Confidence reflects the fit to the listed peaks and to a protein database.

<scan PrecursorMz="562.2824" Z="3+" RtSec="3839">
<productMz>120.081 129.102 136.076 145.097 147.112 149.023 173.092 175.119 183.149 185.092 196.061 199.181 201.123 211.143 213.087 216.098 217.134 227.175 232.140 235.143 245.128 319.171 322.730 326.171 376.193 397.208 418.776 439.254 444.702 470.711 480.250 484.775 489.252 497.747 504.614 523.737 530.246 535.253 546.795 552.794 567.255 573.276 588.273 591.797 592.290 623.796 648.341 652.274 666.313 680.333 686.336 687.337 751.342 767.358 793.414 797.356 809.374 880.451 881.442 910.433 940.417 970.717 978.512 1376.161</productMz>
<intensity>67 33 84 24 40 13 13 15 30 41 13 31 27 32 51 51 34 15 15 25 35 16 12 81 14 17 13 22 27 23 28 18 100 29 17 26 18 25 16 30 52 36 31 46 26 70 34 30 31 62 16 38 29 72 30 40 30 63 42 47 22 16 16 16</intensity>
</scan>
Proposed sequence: DPLLLSGTHVM(ox)EGSGR
Confidence: 0.99
Next best: -
Mods: oxidation on M11
Elemental formula: C70H117N21O25S
Calculated mass: 1683.8250 Da
Error: +0.2 ppm
Matched intensity: 34%
Protein: Plasma membrane calcium-transporting ATPase 1 (Atp2b1, G5E829)
Protein's organism: Mus musculus
Measured neutral mass: 1683.825 Da
Residues the ladder does not order: D1-P2, G7-T8, M11-E12
What each peak is: 175.119 = y1; 232.140 = y2; 319.171 = y3; 376.193 = y4; 652.274 = y6; 751.342 = y7; 444.702 = y8^2+; 523.737 = y10^2+; 567.255 = y11^2+; 623.796 = y12^2+; 680.333 = y13^2+; 213.087 = b2; 326.171 = b3; 439.254 = b4; 588.273 = y6-CH4SO; 687.337 = y7-CH4SO; 535.253 = y11-CH4SO^2+; 591.797 = y12-CH4SO^2+; 648.341 = y13-CH4SO^2+; 185.092 = a2

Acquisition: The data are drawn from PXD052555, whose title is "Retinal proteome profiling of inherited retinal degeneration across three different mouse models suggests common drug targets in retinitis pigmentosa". In terms of species, the sample is from Mus musculus. Frozen retinas ground in liquid nitrogen, lysed in SDC buffer, reduced with TCEP, alkylated with chloroacetamide, digested with Lys-C and trypsin, desalted on C18; label-free DDA LC-MS/MS on Q Exactive, MaxQuant/MaxLFQ quantification. The sample: material: retina; genotype: Pde6b rd10 homozygous; health: retinitis pigmentosa model; time: postnatal day 38; setting: dark rearing to postnatal day 28, then cyclic light rearing for 9 days; sex: female. Proteins were cut into peptides with trypsin. MS/MS on Q Exactive, fragmentation by HCD.